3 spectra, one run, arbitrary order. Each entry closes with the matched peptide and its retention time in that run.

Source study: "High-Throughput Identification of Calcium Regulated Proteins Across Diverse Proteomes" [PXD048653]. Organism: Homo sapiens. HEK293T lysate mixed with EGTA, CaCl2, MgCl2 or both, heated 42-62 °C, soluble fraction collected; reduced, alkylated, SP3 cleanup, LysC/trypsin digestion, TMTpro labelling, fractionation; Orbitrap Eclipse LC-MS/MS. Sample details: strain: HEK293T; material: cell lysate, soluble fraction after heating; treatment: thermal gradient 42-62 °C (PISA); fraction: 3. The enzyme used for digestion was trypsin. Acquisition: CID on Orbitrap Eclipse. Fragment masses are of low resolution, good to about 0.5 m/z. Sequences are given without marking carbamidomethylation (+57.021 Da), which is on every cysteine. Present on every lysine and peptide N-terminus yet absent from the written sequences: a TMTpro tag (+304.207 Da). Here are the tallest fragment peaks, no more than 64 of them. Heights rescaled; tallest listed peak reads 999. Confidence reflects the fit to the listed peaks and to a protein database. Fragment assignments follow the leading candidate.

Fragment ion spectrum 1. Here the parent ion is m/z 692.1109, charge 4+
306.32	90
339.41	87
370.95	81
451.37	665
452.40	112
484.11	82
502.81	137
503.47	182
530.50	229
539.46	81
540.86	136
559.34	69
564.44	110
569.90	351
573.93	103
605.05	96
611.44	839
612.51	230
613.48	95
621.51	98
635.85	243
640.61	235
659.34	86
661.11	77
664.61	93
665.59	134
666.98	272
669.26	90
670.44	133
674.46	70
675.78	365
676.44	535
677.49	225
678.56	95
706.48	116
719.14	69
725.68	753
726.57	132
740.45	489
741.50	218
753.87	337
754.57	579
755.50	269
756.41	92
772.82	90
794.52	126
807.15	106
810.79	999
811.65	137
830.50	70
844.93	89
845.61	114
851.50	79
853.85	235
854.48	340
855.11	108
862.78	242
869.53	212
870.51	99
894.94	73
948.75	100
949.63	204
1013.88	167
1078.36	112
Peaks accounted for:
306.32 y(2)++
370.95 y(3)++
451.37 y(1)
452.40 y(1) M+1
530.50 y(5)++ or b(8)-H2O++
539.46 b(8)++
573.93 y(6)++
605.05 b(9)++
611.44 y(2)
612.51 y(2) M+1
640.61 b(10)++
666.98 b(11)-H2O++
675.78 b(11)++
725.68 b(12)++
740.45 y(3)
741.50 y(3) M+1
753.87 b(13)++
810.79 b(14)++
844.93 y(12)++ or b(15)-H2O++
851.50 y(4)-H2O
869.53 y(4)
870.51 y(4) M+1
949.63 b(6)
1013.88 b(17)++
1078.36 b(18)++
Rank 1: EAHLPPGAMAAVGLSW[Trp->Kynurenin]EECK (confidence 0.90)
Retention time: 113.2 min

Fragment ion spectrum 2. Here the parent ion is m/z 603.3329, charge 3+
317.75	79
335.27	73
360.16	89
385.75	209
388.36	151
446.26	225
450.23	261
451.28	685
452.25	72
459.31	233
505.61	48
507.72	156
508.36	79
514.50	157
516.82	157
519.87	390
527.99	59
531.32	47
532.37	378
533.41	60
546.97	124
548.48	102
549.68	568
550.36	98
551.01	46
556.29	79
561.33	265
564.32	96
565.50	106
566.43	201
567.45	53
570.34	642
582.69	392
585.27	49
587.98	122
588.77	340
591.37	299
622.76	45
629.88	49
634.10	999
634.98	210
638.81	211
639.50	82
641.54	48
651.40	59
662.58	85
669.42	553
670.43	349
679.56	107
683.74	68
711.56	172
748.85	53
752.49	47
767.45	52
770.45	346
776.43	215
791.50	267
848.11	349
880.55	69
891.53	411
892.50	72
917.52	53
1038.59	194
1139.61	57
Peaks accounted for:
335.27 y(2)++
385.75 y(3)++
446.26 b(5)++
450.23 y(4)-H2O++
451.28 y(1)
452.25 y(1) M+1
459.31 y(4)++
516.82 y(5)++
519.87 b(6)++
532.37 b(2)
533.41 b(2) M+1
561.33 b(7)-H2O++
570.34 b(7)++
629.88 y(7)-H2O++
638.81 y(7)++
651.40 y(2)-H2O
669.42 y(2)
679.56 b(8)++
752.49 y(3)-H2O
770.45 y(3)
776.43 b(4)
891.53 b(5)
892.50 b(5) M+1
917.52 y(4)
1038.59 b(6)
1139.61 b(7)
Rank 1: NLPFDFTW[Dioxidation]K (confidence 0.90)
Retention time: 141.8 min

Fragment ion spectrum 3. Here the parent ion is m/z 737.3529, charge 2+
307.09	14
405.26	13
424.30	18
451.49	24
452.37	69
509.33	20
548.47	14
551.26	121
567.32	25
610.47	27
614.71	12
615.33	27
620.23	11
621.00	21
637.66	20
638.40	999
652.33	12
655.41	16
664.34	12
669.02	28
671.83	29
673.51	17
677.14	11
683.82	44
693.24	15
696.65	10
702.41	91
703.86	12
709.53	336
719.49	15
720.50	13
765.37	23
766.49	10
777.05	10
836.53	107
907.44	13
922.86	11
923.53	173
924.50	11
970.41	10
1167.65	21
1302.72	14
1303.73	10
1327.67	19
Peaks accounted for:
452.37 b(1)
551.26 y(4)
567.32 b(2)
638.40 y(5)
709.53 y(6)
765.37 b(4)
766.49 b(4) M+1
836.53 b(5)
923.53 b(6)
924.50 b(6) M+1
1167.65 b(8)
1327.67 b(9)
Rank 1: FDPTASPFCQ (confidence 0.99)
Retention time: 94.4 min